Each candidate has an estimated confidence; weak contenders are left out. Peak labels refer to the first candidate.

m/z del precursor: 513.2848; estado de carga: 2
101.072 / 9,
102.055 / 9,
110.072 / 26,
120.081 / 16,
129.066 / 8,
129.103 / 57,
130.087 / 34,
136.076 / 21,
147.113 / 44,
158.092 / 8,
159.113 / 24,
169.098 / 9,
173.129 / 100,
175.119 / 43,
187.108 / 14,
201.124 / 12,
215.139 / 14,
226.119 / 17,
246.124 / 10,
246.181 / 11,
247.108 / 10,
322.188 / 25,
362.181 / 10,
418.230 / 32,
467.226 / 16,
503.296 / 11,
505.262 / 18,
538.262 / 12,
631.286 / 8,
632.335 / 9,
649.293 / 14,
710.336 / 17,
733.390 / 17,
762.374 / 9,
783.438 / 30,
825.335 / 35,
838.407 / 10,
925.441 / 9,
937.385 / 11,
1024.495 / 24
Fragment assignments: a1 = 102.055, H immonium = 110.072, y1-H2O = 129.103, y1-NH3 = 130.087, y1 = 147.113, a2 = 215.139, y2 = 246.181, b3-H2O = 362.181, int. LHES = 467.226, b6-H2O = 649.293, b7-H2O = 762.374, y7 = 783.438
What it could be:
1. ELHESAIVK (confidence 90%)
Molecular formula: C45H76N12O15; Matched intensity: 34%; From protein: Bromodomain adjacent to zinc finger domain protein 1A (BAZ1A, Q9NRL2); Species: Homo sapiens; Order not fixed by the main ion series: E1-L2, H3-I7

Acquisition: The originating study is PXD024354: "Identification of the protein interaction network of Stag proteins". Sample from Homo sapiens. Experimental condition: strain: HCT116 RAD21-mAID-mClover OsTIR1; material: chromatin-bound protein immunoprecipitate. The digest was prepared with trypsin. The experiment used Q Exactive as its mass spectrometer. Note that fragments of known charge are reported as if singly charged.